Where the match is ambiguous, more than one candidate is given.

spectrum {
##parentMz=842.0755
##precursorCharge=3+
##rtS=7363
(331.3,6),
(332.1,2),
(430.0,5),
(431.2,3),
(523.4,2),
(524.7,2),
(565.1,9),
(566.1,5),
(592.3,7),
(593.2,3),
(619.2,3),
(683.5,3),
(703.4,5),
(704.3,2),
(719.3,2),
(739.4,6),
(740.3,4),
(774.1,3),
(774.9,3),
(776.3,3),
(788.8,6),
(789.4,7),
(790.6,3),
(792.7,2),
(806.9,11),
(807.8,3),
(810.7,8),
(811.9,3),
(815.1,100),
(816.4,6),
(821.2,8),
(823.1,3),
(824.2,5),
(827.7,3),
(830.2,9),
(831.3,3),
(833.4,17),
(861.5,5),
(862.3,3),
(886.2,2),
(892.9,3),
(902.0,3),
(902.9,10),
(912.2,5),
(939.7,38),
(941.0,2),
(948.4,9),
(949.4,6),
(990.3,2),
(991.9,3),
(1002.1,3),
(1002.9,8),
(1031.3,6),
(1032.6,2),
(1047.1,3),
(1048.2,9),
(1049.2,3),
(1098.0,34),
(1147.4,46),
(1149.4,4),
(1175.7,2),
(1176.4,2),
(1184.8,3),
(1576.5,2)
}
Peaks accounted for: y3 (331.3) | y6 (703.4) | y8 (861.5) | y9 (948.4) | y11 (1176.4) | b3 (592.3) | b7 (1031.3) | b12 (1576.5) | b12(2+) (788.8) | b17(2+) (1048.2) | b18(2+) (1098.0) | b19(2+) (1147.4) | b3+i (593.2) | y6+i (704.3) | y8+i (862.3) | y9+i (949.4)
Interpretation: [TMT6plex]-C[Carbamidomethyl]AMPQTLDSDEVSSAC[Carbamidomethyl]IVVGR
Estimated confidence: 90%
Matched intensity: 31%
Cleavages seen: 9 of 20
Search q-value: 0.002
Species: Mus musculus

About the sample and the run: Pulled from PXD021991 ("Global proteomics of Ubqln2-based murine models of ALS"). The study covers Homo sapiens and Mus musculus. Experimental condition: material: hippocampus; tmt channels: Ubqln2 knockout and wild type littermates mixed; method: TMT10-plex SPS-MS3, Orbitrap Fusion; fraction: 11. Enzymatic digestion was performed using trypsin. Fragmentation method: CID. Expect fragment mass errors of up to 0.5 m/z.